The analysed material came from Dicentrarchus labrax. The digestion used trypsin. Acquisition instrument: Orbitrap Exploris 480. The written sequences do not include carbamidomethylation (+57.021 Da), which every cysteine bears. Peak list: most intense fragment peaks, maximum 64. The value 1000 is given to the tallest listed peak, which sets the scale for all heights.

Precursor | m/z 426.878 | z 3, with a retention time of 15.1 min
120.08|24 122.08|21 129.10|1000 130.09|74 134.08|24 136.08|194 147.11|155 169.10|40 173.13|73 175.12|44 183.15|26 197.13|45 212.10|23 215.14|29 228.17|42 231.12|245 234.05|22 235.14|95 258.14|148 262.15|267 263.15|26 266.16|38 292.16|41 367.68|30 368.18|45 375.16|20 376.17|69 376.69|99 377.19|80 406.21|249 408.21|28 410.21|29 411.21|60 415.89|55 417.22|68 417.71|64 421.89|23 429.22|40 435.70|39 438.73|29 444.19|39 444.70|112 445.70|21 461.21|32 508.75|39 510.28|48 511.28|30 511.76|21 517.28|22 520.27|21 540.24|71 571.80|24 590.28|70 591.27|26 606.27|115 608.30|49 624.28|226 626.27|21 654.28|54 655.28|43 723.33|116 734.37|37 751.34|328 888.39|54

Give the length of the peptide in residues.
The peptide is 10 residues long.

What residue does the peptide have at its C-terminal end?
Residue: arginine (R).

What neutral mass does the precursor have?
It comes to 1277.612 Da, via (m/z − 1.00728) × 3.

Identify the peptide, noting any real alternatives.
VYKHPNYDSR
Estimated confidence: high

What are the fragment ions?
751.34 [y6], 262.15 [y2], 136.08 [immonium Y], 444.70 [y7++], 235.14 [a2], 540.24 [y4], 590.28 [y9++], 376.17 [y6++], 654.28 [y5], 888.39 [y7], 510.28 [b4-H2O], 175.12 [y1], 429.22 [int. YKH], 508.75 [y8++], 435.70 [y7-H2O++], 375.16 [int. PNY]

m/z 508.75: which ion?
m/z: 508.75 | Ion: y8++ | Description: the last 8 residues (KHPNYDSR), charge 2+

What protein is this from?
Vitamin K-dependent protein C (proca, A0A8P4KGN8), residues 267 to 276.

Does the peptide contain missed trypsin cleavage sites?
The enzyme failed to cut after K3, giving a count of 1.